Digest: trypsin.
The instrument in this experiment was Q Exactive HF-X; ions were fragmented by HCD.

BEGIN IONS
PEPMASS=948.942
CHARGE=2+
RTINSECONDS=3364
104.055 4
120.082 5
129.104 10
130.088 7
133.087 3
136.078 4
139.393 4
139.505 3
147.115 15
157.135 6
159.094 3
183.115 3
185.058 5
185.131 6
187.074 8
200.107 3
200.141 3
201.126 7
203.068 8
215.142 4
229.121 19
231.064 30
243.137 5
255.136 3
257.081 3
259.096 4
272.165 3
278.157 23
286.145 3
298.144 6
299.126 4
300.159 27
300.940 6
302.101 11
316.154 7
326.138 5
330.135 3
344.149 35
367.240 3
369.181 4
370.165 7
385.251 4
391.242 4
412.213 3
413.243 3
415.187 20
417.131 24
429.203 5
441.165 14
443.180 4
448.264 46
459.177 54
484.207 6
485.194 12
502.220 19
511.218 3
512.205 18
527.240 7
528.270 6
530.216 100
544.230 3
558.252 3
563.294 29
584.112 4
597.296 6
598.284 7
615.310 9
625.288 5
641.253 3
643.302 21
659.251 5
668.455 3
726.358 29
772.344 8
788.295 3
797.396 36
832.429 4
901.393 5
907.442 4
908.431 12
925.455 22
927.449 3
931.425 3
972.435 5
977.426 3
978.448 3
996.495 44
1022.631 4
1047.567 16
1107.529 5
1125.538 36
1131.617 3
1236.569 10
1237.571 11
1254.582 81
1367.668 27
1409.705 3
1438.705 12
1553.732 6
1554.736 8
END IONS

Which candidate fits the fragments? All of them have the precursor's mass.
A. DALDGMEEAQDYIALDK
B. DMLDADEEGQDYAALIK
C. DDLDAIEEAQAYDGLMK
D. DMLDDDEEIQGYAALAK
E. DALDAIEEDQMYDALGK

C fits best. The counts of b and y ions that match are 4 for A, 1 for B, 22 for C, 1 for D and 7 for E.

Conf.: secure
Matched peaks:
104.055	imm. M
129.104	y1-H2O
130.088	y1-NH3
136.078	imm. Y
147.115	y1
157.135	int AI-CO
185.131	int AI
187.074	int DA
200.107	int AQ
201.126	int DL-CO
203.068	a2
215.142	int IE-CO
229.121	int DL
231.064	b2
243.137	int IE
259.096	int EE
278.157	y2
286.145	int DGL
300.159	int LDA
316.154	a3
326.138	b3-H2O
330.135	int EEA
344.149	b3
391.242	y3
413.243	int LDAI
415.187	int DLDA
429.203	int DAIE
441.165	b4-H2O
448.264	y4
459.177	b4
502.220	a5
512.205	b5-H2O
530.216	b5
563.294	y5
615.310	a6
625.288	b6-H2O
643.302	b6
726.358	y6
772.344	b7
797.396	y7
901.393	b8
907.442	y8-H2O
908.431	y8-NH3
925.455	y8
972.435	b9
996.495	y9
1107.529	y10-H2O
1125.538	y10
1236.569	y11-H2O
1237.571	y11-H2O M+1
1254.582	y11
1367.668	y12
1438.705	y13
1553.732	y14
1554.736	y14 M+1